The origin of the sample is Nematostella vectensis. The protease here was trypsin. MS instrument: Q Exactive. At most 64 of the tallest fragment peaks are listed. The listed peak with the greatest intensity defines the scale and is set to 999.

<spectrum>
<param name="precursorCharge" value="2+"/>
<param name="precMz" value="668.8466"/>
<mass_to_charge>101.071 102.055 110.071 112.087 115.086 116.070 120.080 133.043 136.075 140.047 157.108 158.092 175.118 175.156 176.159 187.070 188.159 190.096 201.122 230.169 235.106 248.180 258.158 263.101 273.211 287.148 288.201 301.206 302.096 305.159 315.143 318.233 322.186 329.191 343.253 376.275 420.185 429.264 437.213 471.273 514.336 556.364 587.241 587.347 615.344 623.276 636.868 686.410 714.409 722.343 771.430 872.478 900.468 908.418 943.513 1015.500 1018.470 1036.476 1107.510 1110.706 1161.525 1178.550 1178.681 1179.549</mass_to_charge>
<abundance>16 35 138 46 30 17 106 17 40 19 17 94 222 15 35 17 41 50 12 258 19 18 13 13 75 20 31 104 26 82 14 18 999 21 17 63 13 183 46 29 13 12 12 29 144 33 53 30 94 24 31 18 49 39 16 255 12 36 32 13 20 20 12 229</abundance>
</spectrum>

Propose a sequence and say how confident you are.
[TMT6plex]-AQWVGEDFR (0.99)

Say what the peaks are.
y1 (175.118), y2 (322.186), y3 (437.213), y5 (623.276), y6 (722.343), y7 (908.418), y8 (1036.476), b1 (301.206), b2 (429.264), b3 (615.344), b4 (714.409), b5 (771.430), b6 (900.468), b7 (1015.500), y1-H2O (157.108), y1-NH3 (158.092), y2-NH3 (305.159), y3-NH3 (420.185), y8-H2O (1018.470), a1 (273.211), a3 (587.347), a6 (872.478), internal-GE (187.070), internal-DF-CO (235.106), internal-DF (263.101), internal-QW-CO (287.148), internal-GED (302.096), internal-QW (315.143), imm Q (101.071), imm E (102.055), imm R-NH3 (112.087), imm F (120.080), tag ion (230.169)